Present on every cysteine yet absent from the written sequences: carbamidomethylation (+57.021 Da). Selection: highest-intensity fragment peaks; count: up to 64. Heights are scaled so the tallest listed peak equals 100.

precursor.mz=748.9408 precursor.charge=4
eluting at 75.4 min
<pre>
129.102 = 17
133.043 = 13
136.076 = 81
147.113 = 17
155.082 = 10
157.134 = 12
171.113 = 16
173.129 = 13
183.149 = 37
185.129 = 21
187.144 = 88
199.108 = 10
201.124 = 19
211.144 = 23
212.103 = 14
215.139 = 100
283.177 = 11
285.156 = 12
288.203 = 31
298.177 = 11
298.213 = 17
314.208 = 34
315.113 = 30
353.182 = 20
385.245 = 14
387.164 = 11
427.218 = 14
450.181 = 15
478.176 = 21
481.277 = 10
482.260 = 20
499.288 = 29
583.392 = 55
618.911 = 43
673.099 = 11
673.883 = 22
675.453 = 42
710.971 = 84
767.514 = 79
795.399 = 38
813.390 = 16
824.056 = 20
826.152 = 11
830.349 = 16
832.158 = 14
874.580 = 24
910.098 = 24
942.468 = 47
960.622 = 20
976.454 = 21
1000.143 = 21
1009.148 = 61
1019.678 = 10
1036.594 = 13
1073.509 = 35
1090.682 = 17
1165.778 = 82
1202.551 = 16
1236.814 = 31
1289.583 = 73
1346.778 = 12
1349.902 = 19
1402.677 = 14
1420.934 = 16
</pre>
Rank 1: TLVANPGCYPTATLLALAPLLRKGLLQK 0.99
Chemical formula: C137H234N36O36S
Monoisotopic mass: 2991.7307 Da
Precursor error: +1.1 ppm
Matched intensity: 77%
Bond coverage: 16 of 27
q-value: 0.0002
Neutral mass: 2991.734 Da
Fragment annotation:
129.102	y1-H2O+
133.043	imm. C(cam)
136.076	imm. Y
147.113	y1+
155.082	int. PG
157.134	int. LA-CO
171.113	int. VA
183.149	int. PL-CO
185.129	int. LA
187.144	a2+
199.108	int. PT
211.144	int. PL
212.103	int. NP
215.139	b2+
285.156	int. VAN
298.213	int. LLA
314.208	b3+
315.113	int. PGC
385.245	b4+
478.176	int. PGCY
481.277	b5-H2O+
482.260	b5-NH3+
499.288	b5+
583.392	y10++
618.911	y11++
673.099	y19+++
675.453	y12++
710.971	y13++
767.514	y14++
813.390	b8+
824.056	y15++
832.158	y23+++
874.580	y16++
910.098	y17++
960.622	y18++
976.454	b9+
1000.143	y19-H2O++
1009.148	y19++
1073.509	b10+
1090.682	y20++
1165.778	y10+
1236.814	y11+
1349.902	y12+
1420.934	y13+

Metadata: Protease for the digest: trypsin. Instrument and fragmentation method: Orbitrap Exploris 480, HCD.